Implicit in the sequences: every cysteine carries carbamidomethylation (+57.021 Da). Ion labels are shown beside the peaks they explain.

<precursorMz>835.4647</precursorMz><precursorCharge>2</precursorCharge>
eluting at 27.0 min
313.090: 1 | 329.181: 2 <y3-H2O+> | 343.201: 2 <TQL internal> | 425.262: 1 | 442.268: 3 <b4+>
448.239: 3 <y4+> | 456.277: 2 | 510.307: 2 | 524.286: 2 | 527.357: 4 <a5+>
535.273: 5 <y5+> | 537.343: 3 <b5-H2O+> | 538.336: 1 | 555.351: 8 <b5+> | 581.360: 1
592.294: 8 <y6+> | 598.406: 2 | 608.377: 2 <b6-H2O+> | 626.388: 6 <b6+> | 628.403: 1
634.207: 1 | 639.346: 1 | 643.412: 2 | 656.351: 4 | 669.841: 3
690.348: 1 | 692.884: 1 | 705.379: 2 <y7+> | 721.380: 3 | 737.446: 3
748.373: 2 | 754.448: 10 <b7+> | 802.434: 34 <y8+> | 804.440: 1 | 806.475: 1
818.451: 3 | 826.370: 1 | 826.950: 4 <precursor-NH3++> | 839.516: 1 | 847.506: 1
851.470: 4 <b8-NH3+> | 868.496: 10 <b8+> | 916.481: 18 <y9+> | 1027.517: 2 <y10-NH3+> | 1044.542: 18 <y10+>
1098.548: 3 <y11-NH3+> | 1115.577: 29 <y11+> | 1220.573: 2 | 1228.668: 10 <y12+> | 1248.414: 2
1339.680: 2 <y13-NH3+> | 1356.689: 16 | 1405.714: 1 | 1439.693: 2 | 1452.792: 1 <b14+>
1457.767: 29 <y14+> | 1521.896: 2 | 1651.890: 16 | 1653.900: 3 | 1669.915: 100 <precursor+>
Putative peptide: LVTQLAQNPLGSTEAK (firm, 99%)
Modifications: none
Bond coverage: 11 of 15
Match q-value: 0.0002
Protein: Voltage-gated Ion Channel (VIC) Superfamily (AM587_10007864, W2IPR5)
Species: Phytophthora nicotianae
Measured neutral mass: 1668.915 Da
Order taken from the database: L1-V2, T3-Q4, T13-E14, A15-K16

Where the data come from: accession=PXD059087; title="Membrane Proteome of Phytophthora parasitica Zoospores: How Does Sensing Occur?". Sample organism: Phytophthora nicotianae. The sample: material: zoospore flagella membrane fraction; time: zoospore stage; medium: V8 liquid medium, then 2% water agar for 7 days, zoospores released in water; extract: membrane-enriched (Mem-PER), SDS-PAGE gel band in-gel tryptic digest. Peptides were generated by digestion with trypsin. The measurements were made on timsTOF Pro.